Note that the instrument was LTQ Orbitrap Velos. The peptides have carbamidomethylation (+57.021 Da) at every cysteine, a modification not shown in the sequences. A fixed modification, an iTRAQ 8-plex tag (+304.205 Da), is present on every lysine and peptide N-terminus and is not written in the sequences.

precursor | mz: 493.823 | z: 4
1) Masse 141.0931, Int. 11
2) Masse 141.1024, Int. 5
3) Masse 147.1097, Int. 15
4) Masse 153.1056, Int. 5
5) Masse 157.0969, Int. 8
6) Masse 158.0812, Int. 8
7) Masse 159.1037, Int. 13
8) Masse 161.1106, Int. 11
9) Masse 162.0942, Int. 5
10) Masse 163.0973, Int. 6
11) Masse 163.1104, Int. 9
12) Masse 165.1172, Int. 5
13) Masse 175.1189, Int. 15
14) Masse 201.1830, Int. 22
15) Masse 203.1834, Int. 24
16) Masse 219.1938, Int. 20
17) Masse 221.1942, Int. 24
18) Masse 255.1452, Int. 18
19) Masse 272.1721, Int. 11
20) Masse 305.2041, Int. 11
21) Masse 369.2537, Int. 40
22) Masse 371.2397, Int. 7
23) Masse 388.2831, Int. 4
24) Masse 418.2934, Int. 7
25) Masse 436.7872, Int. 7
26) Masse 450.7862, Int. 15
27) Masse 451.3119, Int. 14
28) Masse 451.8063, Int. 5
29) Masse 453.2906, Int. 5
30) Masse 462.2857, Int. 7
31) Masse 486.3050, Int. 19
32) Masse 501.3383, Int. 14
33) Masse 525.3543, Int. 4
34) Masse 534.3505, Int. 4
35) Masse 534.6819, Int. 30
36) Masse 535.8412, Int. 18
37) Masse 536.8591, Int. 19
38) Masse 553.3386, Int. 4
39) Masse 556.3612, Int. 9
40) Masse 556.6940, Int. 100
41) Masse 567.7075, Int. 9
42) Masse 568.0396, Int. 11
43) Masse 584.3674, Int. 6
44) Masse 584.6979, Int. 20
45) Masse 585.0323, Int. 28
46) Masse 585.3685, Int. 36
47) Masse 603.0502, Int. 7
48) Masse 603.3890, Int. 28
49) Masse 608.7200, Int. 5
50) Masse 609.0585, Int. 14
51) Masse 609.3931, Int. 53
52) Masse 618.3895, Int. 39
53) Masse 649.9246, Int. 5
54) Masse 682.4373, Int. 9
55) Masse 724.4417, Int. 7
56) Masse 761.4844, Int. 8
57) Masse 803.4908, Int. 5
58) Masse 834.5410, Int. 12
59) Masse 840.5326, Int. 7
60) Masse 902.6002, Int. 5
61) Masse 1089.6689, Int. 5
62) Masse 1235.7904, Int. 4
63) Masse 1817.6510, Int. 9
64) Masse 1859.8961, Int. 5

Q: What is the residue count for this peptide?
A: A total of 9 residues.

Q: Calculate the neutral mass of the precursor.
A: Taking the proton mass 1.00728 off the m/z and then multiplying by 4 gives 1971.263 Da.

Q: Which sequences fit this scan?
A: KYAVVKVPR - almost certain

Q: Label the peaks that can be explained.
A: 175.1189 -> y1, 255.1452 -> y2-NH3, 272.1721 -> y2, 369.2537 -> b1++, 371.2397 -> y3, 450.7862 -> b2++, 451.8063 -> y5++, 486.3050 -> b3++, 501.3383 -> y6++, 534.6819 -> b6+++, 535.8412 -> b4++, 536.8591 -> y7++, 567.7075 -> b7+++, 568.0396 -> b7+++ isotope, 585.3685 -> b5++, 618.3895 -> y8++, 902.6002 -> y5, 1235.7904 -> y8

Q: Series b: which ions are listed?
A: b1, b2, b3, b4, b5, b6 and b7.

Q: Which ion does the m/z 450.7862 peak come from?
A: The ion at m/z 450.7862 is b2++, corresponding to the first 2 residues (KY), charge 2+.

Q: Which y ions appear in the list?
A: y1, y2, y3, y5, y6, y7 and y8.